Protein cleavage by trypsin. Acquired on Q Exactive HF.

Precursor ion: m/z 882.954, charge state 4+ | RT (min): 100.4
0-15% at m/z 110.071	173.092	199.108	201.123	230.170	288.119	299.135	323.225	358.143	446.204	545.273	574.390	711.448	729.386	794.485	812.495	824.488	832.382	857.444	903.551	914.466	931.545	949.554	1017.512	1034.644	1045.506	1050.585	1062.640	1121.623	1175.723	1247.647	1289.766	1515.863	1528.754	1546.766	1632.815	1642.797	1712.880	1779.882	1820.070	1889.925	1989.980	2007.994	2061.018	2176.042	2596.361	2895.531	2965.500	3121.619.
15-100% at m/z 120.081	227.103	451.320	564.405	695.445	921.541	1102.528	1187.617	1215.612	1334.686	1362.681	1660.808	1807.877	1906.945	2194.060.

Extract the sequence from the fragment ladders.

The neutral mass calculated from the precursor m/z 882.954 and charge 4+ is 3527.787 Da.

The y-ion series, read from the C-terminus, with a start of 19.018 (water plus a proton):
y1 451.320: +432.302 = K(+304.21)
y2 564.405: +113.085 = L/I
y3 695.445: +131.040 = M
y4 824.488: +129.043 = E
y5 921.541: +97.053 = P
y6 1050.585: +129.044 = E
y7 1121.623: +71.038 = A
From the final y ion to the whole peptide (MH+): 2407.17 = an unresolved gap

Here is the b series, read from the N-terminus and starting from a proton (1.007):
b? 729.386: +728.379 = an unresolved gap
b? 857.444: +128.058 = Q
b? 914.466: +57.022 = G
b? 1045.506: +131.040 = M
b? 1102.528: +57.022 = G
b? 1215.612: +113.084 = L/I
b? 1362.681: +147.069 = F
b? 1546.766: +184.085 = a mass that would fit P + S
b? 1660.808: +114.042 = N
b? 1807.877: +147.069 = F
b? 1906.945: +99.068 = V
b? 2007.994: +101.049 = T
b? 2194.060: +186.066 = a mass that would fit W, or A + D, or E + G

Given the precursor mass, the b ion at 2194.060 and the y ion at 1121.623 break bonds that are 214.12 apart: a mass that would fit L/I + T

Together the steps give (728.379 Da)QGMGLF(184.085 Da)NFVT(186.066 Da)(214.12 Da)AEPEMLK(tmtpro), with each open stretch written as its mass. Leu and Ile weigh the same, so both are written L.

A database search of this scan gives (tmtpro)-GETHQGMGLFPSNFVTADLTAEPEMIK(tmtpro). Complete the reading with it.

- (tmtpro)-GETH: calculated 728.378, observed 728.379
- PS: calculated 184.085, observed 184.085
- AD: calculated 186.064, observed 186.066
- LT: calculated 214.132, observed 214.12
The peptide's calculated mass is 3527.793 Da.

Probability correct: 0.99
Fragment assignments:
* 1362.681 = b(10)
* 921.541 = y(5)
* 1807.877 = b(14)
* 1660.808 = b(13)
* 1215.612 = b(9)
* 451.320 = y(1)
* 1102.528 = b(8)
* 2194.060 = b(18)
* 1906.945 = b(15)
* 564.405 = y(2)
* 120.081 = immonium F
* 695.445 = y(3)
* 1334.686 = a(10)
* 227.103 = int EP
* 1187.617 = a(9)
* 1642.797 = b(13)-H2O
* 1989.980 = b(16)-H2O
* 2007.994 = b(16)
* 110.071 = immonium H
* 1045.506 = b(7)
* 1779.882 = a(14)
* 729.386 = b(4)
* 914.466 = b(6)
* 1546.766 = b(12)
* 1528.754 = b(12)-H2O
* 358.143 = int PEM
* 824.488 = y(4)
* 199.108 = int EP-CO
* 446.204 = int FPSN
* 1050.585 = y(6)
* 288.119 = int TAD
* 2176.042 = b(18)-H2O
* 299.135 = int PSN
* 857.444 = b(5)
* 1632.815 = a(13)
* 1121.623 = y(7)
* 173.092 = int TA
* 1889.925 = b(15)-NH3
* 545.273 = int PSNFV
* 2061.018 = b(17)-H2O
* 201.123 = int VT
* 1017.512 = a(7)